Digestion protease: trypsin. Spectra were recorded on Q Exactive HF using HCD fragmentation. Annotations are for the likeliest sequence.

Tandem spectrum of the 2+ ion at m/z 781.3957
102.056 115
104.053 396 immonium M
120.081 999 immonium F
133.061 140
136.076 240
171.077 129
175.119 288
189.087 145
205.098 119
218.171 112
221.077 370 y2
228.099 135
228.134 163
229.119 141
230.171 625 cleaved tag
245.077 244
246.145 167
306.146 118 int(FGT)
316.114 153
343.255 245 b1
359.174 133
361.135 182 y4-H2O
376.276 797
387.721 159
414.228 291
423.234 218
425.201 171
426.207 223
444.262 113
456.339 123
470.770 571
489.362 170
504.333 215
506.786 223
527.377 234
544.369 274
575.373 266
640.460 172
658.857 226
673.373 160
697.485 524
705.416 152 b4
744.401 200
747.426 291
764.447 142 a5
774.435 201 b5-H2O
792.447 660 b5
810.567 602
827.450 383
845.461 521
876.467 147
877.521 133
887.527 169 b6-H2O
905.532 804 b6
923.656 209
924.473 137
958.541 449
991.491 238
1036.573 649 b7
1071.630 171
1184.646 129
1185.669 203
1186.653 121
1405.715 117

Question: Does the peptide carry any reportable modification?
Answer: Yes. Modification entry: a TMT 6/10/11-plex tag on the N-terminus.

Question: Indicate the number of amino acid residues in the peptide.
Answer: 12 amino acid residues.

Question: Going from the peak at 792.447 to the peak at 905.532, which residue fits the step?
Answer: The gap comes to 113.085. The residue that fits is leucine or isoleucine (L/I), residue mass 113.084.

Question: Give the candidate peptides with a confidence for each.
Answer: (tmt)-IFTNSLMFGTSD
ID confidence: almost certain

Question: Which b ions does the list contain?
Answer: b1, b4, b5, b6 and b7.

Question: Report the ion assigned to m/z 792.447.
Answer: Peak at m/z 792.447, assigned b5: the first 5 residues (IFTNS), charge 1+.